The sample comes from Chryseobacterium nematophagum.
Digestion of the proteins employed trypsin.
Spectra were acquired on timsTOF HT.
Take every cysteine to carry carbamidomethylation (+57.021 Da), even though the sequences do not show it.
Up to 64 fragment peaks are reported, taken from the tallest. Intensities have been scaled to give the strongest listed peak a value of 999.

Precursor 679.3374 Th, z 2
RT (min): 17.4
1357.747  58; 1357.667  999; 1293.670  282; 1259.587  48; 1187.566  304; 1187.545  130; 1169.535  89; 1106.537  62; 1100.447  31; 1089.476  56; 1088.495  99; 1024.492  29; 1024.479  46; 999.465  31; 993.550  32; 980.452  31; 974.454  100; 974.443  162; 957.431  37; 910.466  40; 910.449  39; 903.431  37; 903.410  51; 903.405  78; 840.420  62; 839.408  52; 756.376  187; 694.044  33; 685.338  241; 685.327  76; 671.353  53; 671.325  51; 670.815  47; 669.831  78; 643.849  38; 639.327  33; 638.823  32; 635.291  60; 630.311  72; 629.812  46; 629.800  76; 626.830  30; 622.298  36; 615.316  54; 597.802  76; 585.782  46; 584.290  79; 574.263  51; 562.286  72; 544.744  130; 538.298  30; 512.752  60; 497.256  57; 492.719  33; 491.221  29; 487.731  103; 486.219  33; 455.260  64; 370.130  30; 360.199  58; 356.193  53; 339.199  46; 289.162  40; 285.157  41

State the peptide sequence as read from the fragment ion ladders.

Neutral mass 1356.660 Da (precursor m/z 679.3374, 2+).

From the C-terminus, the y series, with water plus one proton (19.018) as its origin:
y2 289.162: +270.144 = maybe N + R; order not shown
y3 360.199: +71.037 = A
y4 497.256: +137.057 = H
y5 584.290: +87.034 = S
y6 685.338: +101.048 = T
y7 756.376: +71.038 = A
y8 903.410: +147.034 = M(+15.99)
y9 974.443: +71.033 = A
y10 1088.495: +114.052 = N
y11 1187.566: +99.071 = V
From the end of the y ladder to the whole peptide (MH+): 170.10 = maybe A + V, or G + L/I; order not shown

These steps get as far as [gap 170.10]VNAM[Oxidation]ATSHA[gap 270.144], leaving the gaps open.

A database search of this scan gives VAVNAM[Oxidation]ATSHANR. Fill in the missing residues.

The gap of 170.10 is VA, calculated 170.106.
The gap of 270.144 is NR, calculated 270.144.
The whole peptide comes to 1356.657 Da, against 1356.660 measured.

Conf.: 0.99
Peak annotations: {"int(AVN)": 285.157, "y2": 289.162, "int(AVNA)": 356.193, "y3": 360.199, "b5": 455.260, "y9++": 487.731, "b10-NH3++": 491.221, "y4": 497.256, "y10-CH4SO++": 512.752, "b6-CH4SO": 538.298, "y10++": 544.744, "y5": 584.290, "y12-CH4SO++": 597.802, "y12++": 629.800, "parent-NH3++": 670.815, "y6": 685.338, "y7": 756.376, "y8-CH4SO": 839.408, "y8": 903.410, "y9-CH4SO": 910.449, "y9-NH3": 957.431, "y9": 974.443, "b10-H2O": 980.452, "y10-CH4SO": 1024.492, "y10": 1088.495, "y11-H2O": 1169.535, "y11": 1187.566, "parent": 1357.667}